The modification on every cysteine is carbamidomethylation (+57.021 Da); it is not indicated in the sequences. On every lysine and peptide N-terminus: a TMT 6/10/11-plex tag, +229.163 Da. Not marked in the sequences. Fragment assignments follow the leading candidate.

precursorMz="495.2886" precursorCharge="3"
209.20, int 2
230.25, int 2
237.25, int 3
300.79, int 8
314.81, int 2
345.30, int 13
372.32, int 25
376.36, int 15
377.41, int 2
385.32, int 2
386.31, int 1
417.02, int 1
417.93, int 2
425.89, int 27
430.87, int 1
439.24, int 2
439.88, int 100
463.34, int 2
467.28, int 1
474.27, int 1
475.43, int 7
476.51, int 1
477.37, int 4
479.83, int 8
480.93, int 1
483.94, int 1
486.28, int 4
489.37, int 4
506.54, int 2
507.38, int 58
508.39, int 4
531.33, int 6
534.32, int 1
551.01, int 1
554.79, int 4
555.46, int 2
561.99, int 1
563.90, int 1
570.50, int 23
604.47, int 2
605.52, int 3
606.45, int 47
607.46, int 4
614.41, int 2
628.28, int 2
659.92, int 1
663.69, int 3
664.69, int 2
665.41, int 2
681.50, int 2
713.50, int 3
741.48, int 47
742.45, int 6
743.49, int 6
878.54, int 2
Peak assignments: 345.30 (b1); 372.32 (y4^2); 376.36 (y1); 377.41 (y1 13C); 439.88 (b5^2); 477.37 (y6^2); 507.38 (y2); 508.39 (y2 13C); 531.33 (b2); 554.79 (b7^2); 570.50 (y7^2); 606.45 (y3); 607.46 (y3 13C); 741.48 (b4); 742.45 (b4 13C); 878.54 (b5)
Candidates, best first:
* DWPLHVMK: confident
Chemical formula: C64[13C]8H112N14[15N]2O15S
Calculated mass: 1482.8423 Da
Explained intensity: 75%
Organism: Homo sapiens
Neutral mass: 1482.844 Da
Residues whose order the peaks leave open: P3-L4

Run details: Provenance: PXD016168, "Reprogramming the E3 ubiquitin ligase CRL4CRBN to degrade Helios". The sample originates from Homo sapiens. Conditions of this sample: run type: fraction series; strain: Jurkat; material: cells; health: T-cell acute lymphoblastic leukemia cell line; time: 4 hours; tmt channels: vehicle (DMSO) x3, ALV1 1 µM, ALV2 1 µM; fraction: 8. Digested with trypsin. Run on Orbitrap Fusion Lumos, fragmented with CID. Low-resolution MS/MS; allow 0.5 m/z on fragment masses.